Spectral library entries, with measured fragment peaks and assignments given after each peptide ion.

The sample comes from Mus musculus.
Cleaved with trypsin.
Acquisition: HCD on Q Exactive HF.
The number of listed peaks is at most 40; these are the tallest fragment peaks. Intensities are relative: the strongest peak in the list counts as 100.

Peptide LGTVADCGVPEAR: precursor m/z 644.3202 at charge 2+
917.413/100 "y9+"
846.376/61 "y8+"
731.349/44 "y7+"
472.251/44 "y4+"
272.160/27 "b3+"
254.150/27 "b3-H2O+"
325.224/22
246.156/20 "y2+"
628.341/18 "y6+"
173.129/18 "int(TV-CO)"
1016.485/17 "y10+"
860.504/15
136.076/14
147.112/14
301.330/13
171.112/13 "b2+"
129.102/12
201.124/11 "int(TV)"
455.224/11 "y4-NH3+"
110.071/11
157.134/11
240.133/10 "int(GTV-H2O)"
353.217/10 "b4-H2O+"
175.119/10 "y1+"
155.117/10
859.507/9
329.181/9 "int(GTVA)"
120.081/9
130.086/8
183.113/8 "int(TV-H2O)"
343.235/7
185.129/7
226.155/7
258.145/7 "int(GTV)"
600.979/7
243.108/6
803.474/6
1174.553/6 "y12+"
227.139/6
822.372/5
Confidence in the match: 0.99